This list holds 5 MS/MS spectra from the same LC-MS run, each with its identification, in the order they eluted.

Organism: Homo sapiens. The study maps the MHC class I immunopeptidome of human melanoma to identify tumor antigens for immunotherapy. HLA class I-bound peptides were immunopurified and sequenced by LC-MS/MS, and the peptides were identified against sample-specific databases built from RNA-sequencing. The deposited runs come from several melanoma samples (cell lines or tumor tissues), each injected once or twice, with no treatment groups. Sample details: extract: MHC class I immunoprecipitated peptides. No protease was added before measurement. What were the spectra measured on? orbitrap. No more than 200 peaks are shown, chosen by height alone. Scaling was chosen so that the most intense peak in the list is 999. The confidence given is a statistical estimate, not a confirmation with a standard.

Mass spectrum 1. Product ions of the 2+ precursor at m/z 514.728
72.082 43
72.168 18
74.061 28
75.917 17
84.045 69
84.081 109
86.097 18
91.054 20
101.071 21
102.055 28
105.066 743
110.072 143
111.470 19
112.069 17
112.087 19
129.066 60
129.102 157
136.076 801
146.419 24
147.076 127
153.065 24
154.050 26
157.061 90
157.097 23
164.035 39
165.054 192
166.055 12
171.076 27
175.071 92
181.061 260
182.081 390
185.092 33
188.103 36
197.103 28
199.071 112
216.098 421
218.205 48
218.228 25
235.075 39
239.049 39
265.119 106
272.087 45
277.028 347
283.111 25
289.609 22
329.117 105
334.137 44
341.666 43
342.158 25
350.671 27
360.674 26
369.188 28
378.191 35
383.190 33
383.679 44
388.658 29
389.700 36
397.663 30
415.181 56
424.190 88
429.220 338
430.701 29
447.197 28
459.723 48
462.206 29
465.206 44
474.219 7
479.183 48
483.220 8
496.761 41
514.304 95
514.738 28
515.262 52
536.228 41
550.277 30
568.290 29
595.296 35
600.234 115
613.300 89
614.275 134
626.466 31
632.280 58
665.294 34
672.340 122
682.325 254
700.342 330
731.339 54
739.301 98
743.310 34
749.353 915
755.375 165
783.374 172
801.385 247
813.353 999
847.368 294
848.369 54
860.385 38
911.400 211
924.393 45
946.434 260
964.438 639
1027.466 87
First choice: SQGRPSSM(ox)Y (prob. 99%)
Molecular formula: C41H65N13O16S
Protein match: Regulator of nonsense transcripts 1 (UPF1, Q92900)
Neutral mass: 1027.441 Da
Explained peaks:
84.045: immonium Q-17
101.071: immonium Q
112.087: immonium R-17
136.076: immonium Y
147.076: int SS-28
157.061: int SS-18
157.097: int PS-28
175.071: int SS
182.081: y1
185.092: int PS
188.103: a2
199.071: b2-17
216.098: b2
235.075: int SM(ox)
265.119: y2-64
329.117: y2
341.666: b7-18^2
342.158: b7-17^2
350.671: b7^2
415.181: b8-18^2
424.190: b8^2
429.220: b4
462.206: y8-18^2
595.296: b6-18
600.234: y5
613.300: b6
672.340: a7
682.325: b7-18
700.342: b7
739.301: y6-17
749.353: y7-64
783.374: b8-64
813.353: y7
847.368: b8
848.369: b8 13C
924.393: y8-17

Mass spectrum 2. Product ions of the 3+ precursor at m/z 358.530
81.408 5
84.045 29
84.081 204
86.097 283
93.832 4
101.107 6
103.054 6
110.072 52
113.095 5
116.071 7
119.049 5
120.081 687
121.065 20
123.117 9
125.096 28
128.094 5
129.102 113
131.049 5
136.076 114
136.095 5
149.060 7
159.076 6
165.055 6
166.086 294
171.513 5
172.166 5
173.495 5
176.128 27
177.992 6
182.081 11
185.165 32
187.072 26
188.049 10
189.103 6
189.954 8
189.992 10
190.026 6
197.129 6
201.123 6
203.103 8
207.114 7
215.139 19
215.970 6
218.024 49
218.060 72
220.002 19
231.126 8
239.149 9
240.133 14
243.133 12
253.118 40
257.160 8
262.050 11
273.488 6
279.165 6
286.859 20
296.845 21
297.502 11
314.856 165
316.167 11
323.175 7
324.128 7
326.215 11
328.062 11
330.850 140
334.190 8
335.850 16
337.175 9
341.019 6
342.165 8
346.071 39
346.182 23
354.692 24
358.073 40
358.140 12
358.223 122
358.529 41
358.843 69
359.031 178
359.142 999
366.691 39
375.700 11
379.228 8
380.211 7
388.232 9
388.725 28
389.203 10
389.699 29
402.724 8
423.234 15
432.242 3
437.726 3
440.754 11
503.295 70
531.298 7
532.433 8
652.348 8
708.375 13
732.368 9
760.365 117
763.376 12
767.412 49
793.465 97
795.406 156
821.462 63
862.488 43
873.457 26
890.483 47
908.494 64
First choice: KQKHGEISF (prob. 95%)
Molecular formula: C48H76N14O14
Protein match: A-kinase anchor protein 9 (AKAP9, Q99996)
Neutral mass: 1072.568 Da
Explained peaks:
84.045: immonium E-18
84.081: immonium K-17
86.097: immonium L/I
101.107: a1
110.072: immonium H
120.081: immonium F
159.076: int GE-28
166.086: y1
187.072: int GE
201.123: int IS
215.139: int EI-28
239.149: b2-18
240.133: b2-17
243.133: int EI
253.118: y2
257.160: b2
324.128: int HGE
346.182: b6-17^2
354.692: b6^2
358.529: precursor^3
402.724: b7-17^2
708.375: b6
793.465: a7
821.462: b7
890.483: b8-18
908.494: b8

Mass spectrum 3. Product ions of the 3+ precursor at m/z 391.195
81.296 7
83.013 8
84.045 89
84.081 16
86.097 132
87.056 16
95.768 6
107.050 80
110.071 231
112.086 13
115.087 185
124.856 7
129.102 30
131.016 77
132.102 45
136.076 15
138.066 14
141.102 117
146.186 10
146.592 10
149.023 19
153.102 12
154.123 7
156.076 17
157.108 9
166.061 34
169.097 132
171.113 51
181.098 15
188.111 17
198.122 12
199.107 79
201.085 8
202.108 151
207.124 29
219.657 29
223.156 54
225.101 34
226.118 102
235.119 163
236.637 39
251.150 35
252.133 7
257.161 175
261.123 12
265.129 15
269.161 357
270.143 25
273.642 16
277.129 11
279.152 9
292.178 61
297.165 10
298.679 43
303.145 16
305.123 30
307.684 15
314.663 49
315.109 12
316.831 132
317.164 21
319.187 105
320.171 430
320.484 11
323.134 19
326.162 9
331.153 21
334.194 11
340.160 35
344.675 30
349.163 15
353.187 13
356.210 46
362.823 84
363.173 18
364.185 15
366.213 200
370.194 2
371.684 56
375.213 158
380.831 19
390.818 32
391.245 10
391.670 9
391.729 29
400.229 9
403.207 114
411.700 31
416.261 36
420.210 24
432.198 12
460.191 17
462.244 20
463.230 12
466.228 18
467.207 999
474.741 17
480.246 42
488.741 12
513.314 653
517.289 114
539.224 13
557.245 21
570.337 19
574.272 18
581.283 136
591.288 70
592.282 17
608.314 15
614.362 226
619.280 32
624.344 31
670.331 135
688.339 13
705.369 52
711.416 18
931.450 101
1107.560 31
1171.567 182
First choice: RYM(ox)PQNPHI (prob. 99%)
Molecular formula: C51H78N16O14S
Protein match: Histone-binding protein RBBP7 (RBBP7, Q16576)
Neutral mass: 1170.563 Da
Explained peaks:
84.045: immonium Q-17
86.097: immonium L/I
87.056: immonium N
110.071: immonium H
112.086: immonium R-17
132.102: y1
136.076: immonium Y
225.101: b3-18^2
251.150: y2-18
269.161: y2
292.178: a2
303.145: b2-17
320.171: b2
340.160: int PQN
344.675: y6-17^2
349.163: int NPH
353.187: y6^2
366.213: y3
403.207: b3-64
462.244: y4-18
463.230: y4-17
467.207: b3
574.272: int PQNPH
591.288: y5-17
608.314: y5
688.339: y6-17
705.369: y6
1171.567: precursor

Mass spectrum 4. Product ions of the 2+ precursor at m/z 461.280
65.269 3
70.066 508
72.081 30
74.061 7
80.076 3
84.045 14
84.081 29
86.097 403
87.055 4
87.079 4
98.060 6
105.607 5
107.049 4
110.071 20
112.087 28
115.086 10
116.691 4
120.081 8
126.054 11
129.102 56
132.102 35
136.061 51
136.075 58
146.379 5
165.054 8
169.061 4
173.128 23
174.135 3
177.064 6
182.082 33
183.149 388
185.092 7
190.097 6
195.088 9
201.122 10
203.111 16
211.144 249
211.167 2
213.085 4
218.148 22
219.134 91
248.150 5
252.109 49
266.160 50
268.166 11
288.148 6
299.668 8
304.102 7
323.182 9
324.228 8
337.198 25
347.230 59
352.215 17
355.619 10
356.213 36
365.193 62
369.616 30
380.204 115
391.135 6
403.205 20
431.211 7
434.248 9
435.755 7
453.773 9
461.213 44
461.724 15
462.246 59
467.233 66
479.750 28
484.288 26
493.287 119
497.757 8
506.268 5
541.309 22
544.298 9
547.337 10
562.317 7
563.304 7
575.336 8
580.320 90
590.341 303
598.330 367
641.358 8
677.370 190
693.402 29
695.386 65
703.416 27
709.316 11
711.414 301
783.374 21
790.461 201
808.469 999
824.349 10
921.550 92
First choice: LPLGGHKSL (prob. 99%)
Molecular formula: C42H72N12O11
Protein match: Formin-1 (FMN1, Q68DA7)
Neutral mass: 920.545 Da
Explained peaks:
70.066: immonium P
84.081: immonium K-17
86.097: immonium L/I
110.071: immonium H
132.102: y1
183.149: a2
195.088: int GH
201.122: y2-18
211.144: b2
219.134: y2
252.109: int GGH
266.160: int HK
268.166: int PLG
299.668: y6^2
323.182: int GHK
324.228: b3
347.230: y3
352.215: b7^2
356.213: y7^2
365.193: int LGGH
380.204: int GGHK
462.246: int PLGGH
484.288: y4
541.309: y5
547.337: a6
575.336: b6
580.320: y6-18
590.341: int PLGGHK
598.330: y6
693.402: y7-18
711.414: y7
790.461: b8
808.469: y8
921.550: precursor

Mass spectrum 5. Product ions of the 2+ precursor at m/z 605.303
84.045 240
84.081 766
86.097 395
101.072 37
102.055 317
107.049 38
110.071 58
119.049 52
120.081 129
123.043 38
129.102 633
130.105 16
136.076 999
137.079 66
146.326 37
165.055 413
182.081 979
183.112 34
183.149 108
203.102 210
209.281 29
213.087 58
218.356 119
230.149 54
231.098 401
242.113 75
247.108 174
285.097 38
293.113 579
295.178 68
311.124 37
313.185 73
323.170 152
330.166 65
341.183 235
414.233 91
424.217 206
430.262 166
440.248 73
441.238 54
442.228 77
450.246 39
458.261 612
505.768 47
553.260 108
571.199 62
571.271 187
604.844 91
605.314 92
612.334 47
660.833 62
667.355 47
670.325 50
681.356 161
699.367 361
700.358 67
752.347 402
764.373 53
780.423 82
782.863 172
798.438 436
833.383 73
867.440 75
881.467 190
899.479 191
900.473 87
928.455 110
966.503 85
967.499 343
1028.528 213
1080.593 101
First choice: KTEVPGSVTEY (prob. 99%)
Molecular formula: C53H84N12O20
Protein match: Mannose-6-phosphate isomerase (MPI, P34949)
Neutral mass: 1208.591 Da
Explained peaks:
84.045: immonium E-18
84.081: immonium K-17
102.055: immonium E
136.076: immonium Y
137.079: immonium Y 13C
182.081: y1
203.102: int TE-28
213.087: int TE-18
230.149: b2
231.098: int TE
242.113: int PGS
293.113: y2-18
311.124: y2
330.166: int TEV
341.183: b3-18
440.248: b4-18
441.238: b4-17
442.228: int PGSVT
450.246: b9^2
458.261: b4
571.271: int PGSVTE
612.334: b6
681.356: b7-18
699.367: b7
752.347: y7
780.423: b8-18
798.438: b8
881.467: b9-18
899.479: b9
1028.528: b10